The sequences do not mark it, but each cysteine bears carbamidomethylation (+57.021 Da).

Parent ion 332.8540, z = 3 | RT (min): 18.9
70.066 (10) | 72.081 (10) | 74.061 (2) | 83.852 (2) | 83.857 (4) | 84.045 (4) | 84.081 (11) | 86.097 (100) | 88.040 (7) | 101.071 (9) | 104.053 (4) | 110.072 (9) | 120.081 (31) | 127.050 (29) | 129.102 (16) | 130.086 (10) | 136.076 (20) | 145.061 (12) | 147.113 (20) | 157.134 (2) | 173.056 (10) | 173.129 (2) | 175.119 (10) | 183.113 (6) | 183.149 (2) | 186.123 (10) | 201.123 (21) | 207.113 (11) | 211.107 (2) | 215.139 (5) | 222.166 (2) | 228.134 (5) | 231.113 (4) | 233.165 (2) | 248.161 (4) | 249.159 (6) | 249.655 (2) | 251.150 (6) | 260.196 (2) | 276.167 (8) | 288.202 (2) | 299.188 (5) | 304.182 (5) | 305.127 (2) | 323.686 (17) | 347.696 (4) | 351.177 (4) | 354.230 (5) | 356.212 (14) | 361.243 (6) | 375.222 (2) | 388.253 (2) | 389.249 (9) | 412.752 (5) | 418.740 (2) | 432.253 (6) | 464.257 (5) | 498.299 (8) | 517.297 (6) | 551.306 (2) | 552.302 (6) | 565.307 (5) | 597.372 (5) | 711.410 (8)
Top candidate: GDINVHLTK 99%
Modified residues: none
Elemental formula: C43H73N13O14
Calculated monoisotopic mass: 995.5400 Da
Precursor error: +0.2 ppm
Bonds covered: 7 of 8
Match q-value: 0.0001
Species: Psylliodes chrysocephalus
Neutral mass: 995.540 Da
Order not shown by the fragments: G1-D2
Peak labels:
- 72.081: imm(V)
- 74.061: y1²⁺
- 84.081: imm(K-NH3)
- 86.097: imm(L/I)
- 88.040: imm(D)
- 110.072: imm(H)
- 129.102: y1-H2O
- 130.086: y1-NH3
- 145.061: a2
- 147.113: y1
- 173.056: b2
- 215.139: int. LT
- 228.134: int. IN
- 248.161: y2
- 249.655: y4²⁺
- 251.150: int. HL
- 299.188: y5²⁺
- 347.696: y6-NH3²⁺
- 351.177: int. NVH
- 356.212: y6²⁺
- 361.243: y3
- 412.752: y7²⁺
- 464.257: int. INVH
- 498.299: y4
- 597.372: y5
- 711.410: y6

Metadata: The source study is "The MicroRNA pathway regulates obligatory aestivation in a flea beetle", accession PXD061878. Sample origin: Psylliodes chrysocephalus. Conditions of this sample: material: whole body, adult females (pool of 4). The proteins were cleaved with trypsin. Mass spectrometer: Q Exactive. Fragmentation method: HCD.